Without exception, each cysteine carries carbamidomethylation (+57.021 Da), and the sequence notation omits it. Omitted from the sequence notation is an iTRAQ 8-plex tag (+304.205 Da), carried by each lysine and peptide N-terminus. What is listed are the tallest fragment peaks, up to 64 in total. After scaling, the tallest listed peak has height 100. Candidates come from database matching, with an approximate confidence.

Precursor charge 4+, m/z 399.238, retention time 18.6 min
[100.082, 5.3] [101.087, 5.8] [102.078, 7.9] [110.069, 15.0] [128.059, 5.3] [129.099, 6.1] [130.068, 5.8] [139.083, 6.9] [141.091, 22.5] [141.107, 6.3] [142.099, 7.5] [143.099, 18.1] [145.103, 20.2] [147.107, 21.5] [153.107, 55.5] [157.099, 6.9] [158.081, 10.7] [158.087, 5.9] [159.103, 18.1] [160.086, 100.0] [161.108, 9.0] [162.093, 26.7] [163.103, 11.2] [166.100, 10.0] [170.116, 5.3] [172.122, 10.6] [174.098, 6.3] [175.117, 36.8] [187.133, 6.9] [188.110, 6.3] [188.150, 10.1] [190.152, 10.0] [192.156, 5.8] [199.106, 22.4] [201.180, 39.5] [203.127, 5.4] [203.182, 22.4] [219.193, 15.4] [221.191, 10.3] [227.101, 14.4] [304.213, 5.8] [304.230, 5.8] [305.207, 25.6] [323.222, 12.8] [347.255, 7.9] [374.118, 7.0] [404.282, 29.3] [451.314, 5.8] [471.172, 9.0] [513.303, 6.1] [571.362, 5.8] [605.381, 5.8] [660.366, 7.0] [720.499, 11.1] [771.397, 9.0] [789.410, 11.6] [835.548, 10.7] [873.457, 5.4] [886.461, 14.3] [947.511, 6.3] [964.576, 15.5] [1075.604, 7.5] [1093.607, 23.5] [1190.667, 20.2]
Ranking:
1. VPEEDLKR: 0.99
PTMs: only the fixed ones; Elemental formula: C56[13C]14H120N18[15N]2O21; Calculated monoisotopic mass: 1592.9347 Da; Share of listed intensity explained: 17%; Bond coverage: 6 of 7; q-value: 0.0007; Protein: T-complex protein 1 subunit eta (Cct7, P80313); Protein positions: 314-321; Organism: Mus musculus; Neutral mass: 1592.923 Da; Stretches of unproven order: E4-D5
Interpreted peaks:
[100.082, 5.3][?] [101.087, 5.8][?] [102.078, 7.9][?] [110.069, 15.0][?] [128.059, 5.3][?] [129.099, 6.1][?] [130.068, 5.8][?] [139.083, 6.9][?] [141.091, 22.5][?] [141.107, 6.3][?] [142.099, 7.5][?] [143.099, 18.1][?] [145.103, 20.2][?] [147.107, 21.5][?] [153.107, 55.5][?] [157.099, 6.9][?] [158.081, 10.7][?] [158.087, 5.9][?] [159.103, 18.1][?] [160.086, 100.0][?] [161.108, 9.0][?] [162.093, 26.7][?] [163.103, 11.2][?] [166.100, 10.0][?] [170.116, 5.3][?] [172.122, 10.6][?] [174.098, 6.3][?] [175.117, 36.8][y1] [187.133, 6.9][?] [188.110, 6.3][?] [188.150, 10.1][?] [190.152, 10.0][?] [192.156, 5.8][?] [199.106, 22.4][?] [201.180, 39.5][?] [203.127, 5.4][?] [203.182, 22.4][?] [219.193, 15.4][?] [221.191, 10.3][?] [227.101, 14.4][?] [304.213, 5.8][y2 2+] [304.230, 5.8][?] [305.207, 25.6][?] [323.222, 12.8][?] [347.255, 7.9][?] [374.118, 7.0][?] [404.282, 29.3][b1] [451.314, 5.8][?] [471.172, 9.0][?] [513.303, 6.1][?] [571.362, 5.8][?] [605.381, 5.8][?] [660.366, 7.0][?] [720.499, 11.1][y3] [771.397, 9.0][?] [789.410, 11.6][?] [835.548, 10.7][?] [873.457, 5.4][?] [886.461, 14.3][?] [947.511, 6.3][?] [964.576, 15.5][y5] [1075.604, 7.5][y6-H2O] [1093.607, 23.5][y6] [1190.667, 20.2][y7]

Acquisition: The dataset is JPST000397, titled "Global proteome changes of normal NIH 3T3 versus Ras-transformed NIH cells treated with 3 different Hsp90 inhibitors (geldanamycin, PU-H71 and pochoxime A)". Sample species: Mus musculus. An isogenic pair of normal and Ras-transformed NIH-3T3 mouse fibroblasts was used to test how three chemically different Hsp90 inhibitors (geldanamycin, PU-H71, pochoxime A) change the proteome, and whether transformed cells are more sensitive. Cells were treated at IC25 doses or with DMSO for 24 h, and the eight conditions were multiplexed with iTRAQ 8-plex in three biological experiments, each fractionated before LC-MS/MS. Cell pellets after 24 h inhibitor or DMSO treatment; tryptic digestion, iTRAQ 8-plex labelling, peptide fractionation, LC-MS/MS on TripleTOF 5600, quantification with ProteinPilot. Recorded for this sample: material: cultured fibroblast cells; time: 24 h treatment; medium: DMEM with 10% fetal bovine serum; mixed in run: normal NIH-3T3 and Ras-transformed NIH-3T3 cells treated with vehicle (DMSO), geldanamycin, PU-H71 or pochoxime A. The digestion used trypsin. These spectra were measured on TripleTOF 5600.